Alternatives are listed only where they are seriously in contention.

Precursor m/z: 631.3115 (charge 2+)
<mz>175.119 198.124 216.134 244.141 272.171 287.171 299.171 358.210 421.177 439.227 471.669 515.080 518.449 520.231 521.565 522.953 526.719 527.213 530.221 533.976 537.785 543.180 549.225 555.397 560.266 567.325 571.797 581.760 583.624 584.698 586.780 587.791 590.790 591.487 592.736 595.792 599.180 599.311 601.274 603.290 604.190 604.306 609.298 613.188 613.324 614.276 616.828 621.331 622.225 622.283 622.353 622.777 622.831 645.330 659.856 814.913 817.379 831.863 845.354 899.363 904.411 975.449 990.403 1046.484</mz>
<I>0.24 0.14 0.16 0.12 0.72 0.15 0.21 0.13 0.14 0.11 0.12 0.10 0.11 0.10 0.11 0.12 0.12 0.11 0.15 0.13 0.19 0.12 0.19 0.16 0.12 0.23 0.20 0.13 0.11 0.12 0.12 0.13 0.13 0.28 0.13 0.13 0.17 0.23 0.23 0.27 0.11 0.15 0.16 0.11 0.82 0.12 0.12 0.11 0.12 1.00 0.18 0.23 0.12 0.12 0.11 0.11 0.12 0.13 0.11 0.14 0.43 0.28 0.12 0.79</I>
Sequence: SKAASDGPSAAGSR
Confidence in the match: 99%
Mods: none
Share of listed intensity explained: 23%
Measured neutral mass: 1260.608 Da
Assigned peaks: 175.119 = y1 | 198.124 = b2-H2O | 216.134 = b2 | 244.141 = y2-H2O | 287.171 = b3 | 358.210 = b4 | 560.266 = b6 | 587.791 = y13++ | 645.330 = y7 | 817.379 = y9 | 904.411 = y10 | 975.449 = y11 | 1046.484 = y12

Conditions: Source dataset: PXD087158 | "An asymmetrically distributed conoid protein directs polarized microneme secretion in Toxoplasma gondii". The sample derives from Toxoplasma gondii ME49. Conditions of this sample: extract: streptavidin enrichment of biotinylated proteins, in-gel tryptic digest. Digestion enzyme: trypsin.